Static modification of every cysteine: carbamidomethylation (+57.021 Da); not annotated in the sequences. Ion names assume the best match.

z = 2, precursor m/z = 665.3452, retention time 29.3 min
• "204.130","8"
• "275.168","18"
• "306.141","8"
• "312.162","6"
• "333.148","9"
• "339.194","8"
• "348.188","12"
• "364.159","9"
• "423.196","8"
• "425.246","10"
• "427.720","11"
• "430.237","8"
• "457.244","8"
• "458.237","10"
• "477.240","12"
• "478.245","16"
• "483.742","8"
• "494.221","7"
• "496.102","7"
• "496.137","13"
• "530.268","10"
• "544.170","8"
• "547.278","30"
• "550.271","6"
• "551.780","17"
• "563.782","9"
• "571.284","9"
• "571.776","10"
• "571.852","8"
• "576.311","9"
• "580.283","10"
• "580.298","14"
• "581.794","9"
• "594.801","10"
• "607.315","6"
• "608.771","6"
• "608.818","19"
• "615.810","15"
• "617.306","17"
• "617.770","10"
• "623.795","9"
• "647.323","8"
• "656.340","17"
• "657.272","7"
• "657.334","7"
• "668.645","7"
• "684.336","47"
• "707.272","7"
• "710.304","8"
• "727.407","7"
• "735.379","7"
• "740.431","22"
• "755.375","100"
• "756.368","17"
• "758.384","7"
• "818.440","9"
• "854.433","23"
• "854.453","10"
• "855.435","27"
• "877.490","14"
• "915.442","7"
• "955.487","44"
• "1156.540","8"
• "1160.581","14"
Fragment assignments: [(755.375, "y(7)"), (684.336, "y(6)"), (955.487, "y(9)"), (547.278, "y(5)"), (656.340, "parent-H2O++"), (551.780, "y(10)++"), (478.245, "y(9)++"), (615.810, "y(12)++"), (580.298, "y(11)++"), (348.188, "int FTV"), (427.720, "y(8)++"), (571.776, "y(11)-NH3++"), (458.237, "b(5)-H2O"), (854.453, "y(8)"), (571.284, "y(11)-H2O++"), (423.196, "int VAHD"), (306.141, "int GFT")]
Proposed peptides: {"VAGFTVAHDVSAR": "near certain, 99%"}
Mods: none; Elemental formula: C58H92N18O18; Share of listed intensity explained: 44%; Bonds covered: 8 of 12; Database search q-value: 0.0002; Neutral mass: 1328.676 Da; Cleavage: one end was not made by the enzyme; Residues whose order the peaks leave open: D9-R13

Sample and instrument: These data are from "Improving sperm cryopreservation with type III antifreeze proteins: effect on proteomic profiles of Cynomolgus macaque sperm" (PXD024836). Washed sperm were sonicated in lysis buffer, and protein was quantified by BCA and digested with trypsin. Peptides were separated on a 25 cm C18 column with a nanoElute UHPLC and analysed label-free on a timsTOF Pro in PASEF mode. Experimental condition: organism: Macaca fascicularis; material: sperm. Proteins were proteolysed with trypsin. Acquisition instrument: timsTOF Pro.